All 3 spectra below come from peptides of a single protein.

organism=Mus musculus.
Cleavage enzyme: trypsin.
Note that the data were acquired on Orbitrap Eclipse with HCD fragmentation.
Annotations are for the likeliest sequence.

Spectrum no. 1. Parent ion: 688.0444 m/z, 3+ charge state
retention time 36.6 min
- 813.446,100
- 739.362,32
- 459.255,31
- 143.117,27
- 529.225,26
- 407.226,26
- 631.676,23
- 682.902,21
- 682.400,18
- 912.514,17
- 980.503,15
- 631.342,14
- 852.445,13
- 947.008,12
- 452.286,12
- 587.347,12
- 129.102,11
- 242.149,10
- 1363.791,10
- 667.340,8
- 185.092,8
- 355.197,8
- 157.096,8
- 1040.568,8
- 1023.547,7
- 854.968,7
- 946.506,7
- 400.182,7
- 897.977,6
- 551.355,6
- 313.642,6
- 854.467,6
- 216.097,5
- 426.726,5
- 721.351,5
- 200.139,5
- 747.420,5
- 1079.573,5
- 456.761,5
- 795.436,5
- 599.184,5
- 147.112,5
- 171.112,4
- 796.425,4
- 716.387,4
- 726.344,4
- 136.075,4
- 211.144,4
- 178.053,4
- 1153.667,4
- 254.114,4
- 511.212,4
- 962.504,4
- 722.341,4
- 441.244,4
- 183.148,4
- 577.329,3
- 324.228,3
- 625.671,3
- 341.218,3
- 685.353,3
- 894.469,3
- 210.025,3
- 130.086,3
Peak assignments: 129.10 = y1-H2O, 130.09 = y1-NH3, 143.12 = a2, 147.11 = y1, 157.10 = int. PS-CO, 171.11 = b2, 183.15 = int. LP-CO, 185.09 = int. PS, 211.14 = int. LP, 216.10 = int. SQ, 242.15 = int. LQ, 324.23 = int. PLL, 341.22 = int. LQV, 355.20 = b4, 400.18 = int. PSSQ, 407.23 = y7²⁺, 441.24 = y4-H2O, 452.29 = int. PLLQ, 456.76 = y8²⁺, 459.26 = y4, 529.23 = int. PSSQE, 551.36 = int. PLLQV, 577.33 = y10²⁺, 587.35 = y5, 631.34 = y17³⁺, 631.68 = y17³⁺ M+1, 667.34 = int. PEKPSQ, 682.40 = y12²⁺, 682.90 = y12²⁺ M+1, 716.39 = y6, 795.44 = y7-H2O, 796.43 = y7-NH3, 813.45 = y7, 854.47 = y15²⁺, 854.97 = y15²⁺ M+1, 894.47 = b17²⁺, 897.98 = y16²⁺, 912.51 = y8, 946.51 = y17²⁺, 947.01 = y17²⁺ M+1, 1023.55 = y9-NH3, 1040.57 = y9, 1153.67 = y10, 1363.79 = y12
Suggested sequence: GLPSSQEPLLQVPEKPSQK 99%

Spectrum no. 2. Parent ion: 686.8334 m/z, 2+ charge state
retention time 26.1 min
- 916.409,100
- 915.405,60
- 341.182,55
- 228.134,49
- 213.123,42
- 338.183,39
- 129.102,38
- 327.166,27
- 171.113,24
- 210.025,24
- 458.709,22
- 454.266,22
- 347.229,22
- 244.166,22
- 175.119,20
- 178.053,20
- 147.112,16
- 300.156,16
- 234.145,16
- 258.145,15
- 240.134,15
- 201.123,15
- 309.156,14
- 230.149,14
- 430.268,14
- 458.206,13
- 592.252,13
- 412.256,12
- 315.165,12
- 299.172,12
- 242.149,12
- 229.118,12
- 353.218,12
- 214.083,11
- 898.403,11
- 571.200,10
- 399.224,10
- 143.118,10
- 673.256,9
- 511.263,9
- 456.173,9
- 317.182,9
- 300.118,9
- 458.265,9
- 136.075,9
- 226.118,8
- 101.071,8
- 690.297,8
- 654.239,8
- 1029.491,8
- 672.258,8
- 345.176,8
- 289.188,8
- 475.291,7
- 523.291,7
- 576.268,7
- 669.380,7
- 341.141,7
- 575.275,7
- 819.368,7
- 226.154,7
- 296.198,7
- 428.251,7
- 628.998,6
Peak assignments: 101.07 = imm. Q, 129.10 = y1-H2O, 143.12 = a2, 147.11 = y1, 171.11 = b2, 226.15 = y2-H2O, 230.15 = a3, 240.13 = b3-H2O, 244.17 = y2, 258.15 = b3, 317.18 = a4, 327.17 = b4-H2O, 345.18 = b4, 430.27 = a5, 456.17 = int. PQDD, 458.21 = y8²⁺, 458.27 = b5, 571.20 = int. PQDDD, 575.28 = y5, 690.30 = y6, 915.41 = y8
Suggested sequence: LGSSLPQDDDTPK 99%

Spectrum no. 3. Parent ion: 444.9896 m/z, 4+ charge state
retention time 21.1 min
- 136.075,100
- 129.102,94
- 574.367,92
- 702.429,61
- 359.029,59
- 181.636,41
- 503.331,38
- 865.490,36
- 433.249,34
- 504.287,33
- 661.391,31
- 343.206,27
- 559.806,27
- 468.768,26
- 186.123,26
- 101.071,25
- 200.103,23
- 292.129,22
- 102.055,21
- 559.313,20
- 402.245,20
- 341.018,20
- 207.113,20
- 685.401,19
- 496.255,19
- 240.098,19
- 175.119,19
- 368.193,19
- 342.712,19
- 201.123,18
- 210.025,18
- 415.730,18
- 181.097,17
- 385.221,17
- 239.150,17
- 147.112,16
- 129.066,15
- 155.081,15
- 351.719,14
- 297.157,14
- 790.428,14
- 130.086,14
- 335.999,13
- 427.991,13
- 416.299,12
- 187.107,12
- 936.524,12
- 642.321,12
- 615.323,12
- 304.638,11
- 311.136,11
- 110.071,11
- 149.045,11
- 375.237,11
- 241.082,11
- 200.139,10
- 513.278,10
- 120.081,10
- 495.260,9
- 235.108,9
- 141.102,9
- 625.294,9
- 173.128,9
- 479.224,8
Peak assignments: 101.07 = imm. Q, 102.06 = imm. E, 120.08 = b3-H2O²⁺, 129.10 = y1-H2O, 130.09 = y1-NH3, 136.08 = imm. Y, 147.11 = y1, 173.13 = int. SL-CO, 186.12 = b2, 200.10 = int. AQ, 200.14 = y3-NH3²⁺, 201.12 = int. SL, 207.11 = int. AY-CO, 235.11 = int. AY, 239.15 = b3-H2O, 292.13 = int. YQ, 342.71 = y6-H2O²⁺, 343.21 = y6-NH3²⁺, 351.72 = y6²⁺, 368.19 = b4-NH3, 385.22 = b4, 416.30 = y3, 433.25 = y7²⁺, 468.77 = y8²⁺, 495.26 = b5-H2O, 496.26 = b5-NH3, 503.33 = y4, 504.29 = y9²⁺, 513.28 = b5, 559.31 = y10-H2O²⁺, 559.81 = y10-NH3²⁺, 574.37 = y5, 625.29 = b6-NH3, 642.32 = b6, 685.40 = y6-NH3, 702.43 = y6, 865.49 = y7, 936.52 = y8
Suggested sequence: GKAQQEQAAYQASLRK 99%

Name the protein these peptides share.
Transforming acidic coiled-coil-containing protein 2 (Tacc2, Q9JJG0).

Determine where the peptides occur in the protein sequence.
LGSSLPQDDDTPK (733-745), GLPSSQEPLLQVPEKPSQK (800-818), GKAQQEQAAYQASLRK (1098-1113).

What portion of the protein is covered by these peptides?
Coverage: 48 of 1149 residues, 4%.